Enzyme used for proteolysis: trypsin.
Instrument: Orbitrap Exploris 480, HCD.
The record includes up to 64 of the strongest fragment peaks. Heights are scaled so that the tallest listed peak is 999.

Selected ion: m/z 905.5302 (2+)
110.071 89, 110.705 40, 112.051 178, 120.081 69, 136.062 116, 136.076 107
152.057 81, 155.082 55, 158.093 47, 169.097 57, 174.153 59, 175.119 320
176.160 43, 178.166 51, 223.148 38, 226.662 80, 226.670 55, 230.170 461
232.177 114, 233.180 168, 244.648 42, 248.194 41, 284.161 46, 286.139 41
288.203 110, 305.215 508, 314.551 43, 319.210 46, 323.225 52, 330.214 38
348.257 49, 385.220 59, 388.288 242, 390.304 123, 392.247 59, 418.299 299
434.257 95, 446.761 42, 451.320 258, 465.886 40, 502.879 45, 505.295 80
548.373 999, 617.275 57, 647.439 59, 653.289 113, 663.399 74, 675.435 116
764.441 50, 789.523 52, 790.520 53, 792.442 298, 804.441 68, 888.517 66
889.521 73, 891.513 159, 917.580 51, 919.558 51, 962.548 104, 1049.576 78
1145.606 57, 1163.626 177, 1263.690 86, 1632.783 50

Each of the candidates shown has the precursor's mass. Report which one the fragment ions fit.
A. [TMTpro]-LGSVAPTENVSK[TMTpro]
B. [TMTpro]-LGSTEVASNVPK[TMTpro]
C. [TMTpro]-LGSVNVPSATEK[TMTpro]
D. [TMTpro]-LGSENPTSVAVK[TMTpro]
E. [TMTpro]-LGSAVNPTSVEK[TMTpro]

Option: B; peptide: [TMTpro]-LGSTEVASNVPK[TMTpro]. Matched b and y ions stand at 2 for A, 11 for B, 2 for C, 2 for D and 2 for E.

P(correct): 0.99
Matched peaks:
ion	m/z
y2	548.373
intact tag	305.215
b1	418.299
b5	792.442
y1	451.320
b9	1163.626
b6	891.513
a1	390.304
b7	962.548
b8	1049.576
b4	663.399
y3	647.439
b9-H2O	1145.606
y6	919.558